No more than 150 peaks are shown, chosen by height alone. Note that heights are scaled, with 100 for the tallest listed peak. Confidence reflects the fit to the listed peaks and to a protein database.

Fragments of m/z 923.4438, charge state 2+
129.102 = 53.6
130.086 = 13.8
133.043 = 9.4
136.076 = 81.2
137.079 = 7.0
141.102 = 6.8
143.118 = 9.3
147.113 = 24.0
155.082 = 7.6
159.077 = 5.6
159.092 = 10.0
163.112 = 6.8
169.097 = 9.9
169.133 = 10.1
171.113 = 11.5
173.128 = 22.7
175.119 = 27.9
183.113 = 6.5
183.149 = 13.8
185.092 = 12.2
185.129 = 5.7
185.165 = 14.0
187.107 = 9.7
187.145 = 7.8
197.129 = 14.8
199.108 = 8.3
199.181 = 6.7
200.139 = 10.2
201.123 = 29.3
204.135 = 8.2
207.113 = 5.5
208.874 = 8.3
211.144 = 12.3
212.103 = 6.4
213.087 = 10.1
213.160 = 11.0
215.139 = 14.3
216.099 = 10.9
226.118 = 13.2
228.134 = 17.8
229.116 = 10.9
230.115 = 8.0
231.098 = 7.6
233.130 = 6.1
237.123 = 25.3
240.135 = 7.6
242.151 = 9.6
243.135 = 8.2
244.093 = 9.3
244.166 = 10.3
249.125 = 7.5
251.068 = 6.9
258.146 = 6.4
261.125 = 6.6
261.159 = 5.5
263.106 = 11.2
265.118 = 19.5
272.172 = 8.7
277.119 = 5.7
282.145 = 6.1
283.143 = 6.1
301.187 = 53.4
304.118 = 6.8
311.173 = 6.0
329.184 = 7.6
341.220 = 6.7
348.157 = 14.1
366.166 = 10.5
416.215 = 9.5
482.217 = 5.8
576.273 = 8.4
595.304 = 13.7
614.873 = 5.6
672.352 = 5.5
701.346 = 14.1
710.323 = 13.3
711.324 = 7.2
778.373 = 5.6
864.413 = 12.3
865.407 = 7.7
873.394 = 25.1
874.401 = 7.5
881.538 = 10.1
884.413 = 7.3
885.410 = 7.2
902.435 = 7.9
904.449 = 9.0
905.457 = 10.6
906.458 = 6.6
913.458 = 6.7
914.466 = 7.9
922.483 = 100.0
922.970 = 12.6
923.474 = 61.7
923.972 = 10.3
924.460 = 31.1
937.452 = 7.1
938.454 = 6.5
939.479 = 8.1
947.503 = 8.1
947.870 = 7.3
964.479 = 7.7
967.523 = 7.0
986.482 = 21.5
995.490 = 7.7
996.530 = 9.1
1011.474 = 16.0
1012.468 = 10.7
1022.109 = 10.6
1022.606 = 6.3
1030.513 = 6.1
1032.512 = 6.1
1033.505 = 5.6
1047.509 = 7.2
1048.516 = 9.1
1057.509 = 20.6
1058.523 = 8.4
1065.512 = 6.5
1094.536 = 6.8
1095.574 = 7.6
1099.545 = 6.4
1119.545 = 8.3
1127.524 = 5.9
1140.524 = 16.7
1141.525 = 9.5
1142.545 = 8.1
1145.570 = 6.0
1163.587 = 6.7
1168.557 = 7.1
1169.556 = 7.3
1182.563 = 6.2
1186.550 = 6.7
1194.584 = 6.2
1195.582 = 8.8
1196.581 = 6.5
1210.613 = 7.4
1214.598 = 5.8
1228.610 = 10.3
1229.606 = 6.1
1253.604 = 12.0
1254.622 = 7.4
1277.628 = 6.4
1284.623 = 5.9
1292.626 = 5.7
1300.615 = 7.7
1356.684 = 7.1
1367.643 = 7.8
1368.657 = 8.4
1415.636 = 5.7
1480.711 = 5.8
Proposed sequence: TYTLNLEFYGEVDPGK [strong]
Modifications: none
Theoretical neutral mass: 1844.8832 Da
Precursor mass error: -5.5 ppm
Matched intensity: 27%
Protein match: CS domain-containing protein (PMEA_00012885, A0AAU9WVX3)
Location: 50-65
What each peak is:
Imm-Y 136.076
y1-H2O 129.102
y3 301.187
a2 237.123
y1 147.113
b2 265.118
y10 1140.524
y9 1011.474
y7 701.346
b3-H2O 348.157
y1-NH3 130.086
y8 864.413
y11 1253.604
y9 isotope 1012.468
b3 366.166
y2-NH3 187.107
y4 416.215
y10 isotope 1141.525
y12 isotope 1368.657
b5-NH3 576.273
y2 204.135
y12 1367.643
b8-H2O 964.479
int TLN 329.184
Imm-Y isotope 137.079
int LNL 341.220
int TLN-H2O 311.173
y13 1480.711

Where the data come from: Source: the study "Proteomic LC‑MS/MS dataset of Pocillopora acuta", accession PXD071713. Organism: Pocillopora acuta. The sample: material: whole larvae (pool of 10); time: stage 4 settler. The peptides come from proteins digested with trypsin. MS instrument: Q Exactive HF | fragmentation: HCD.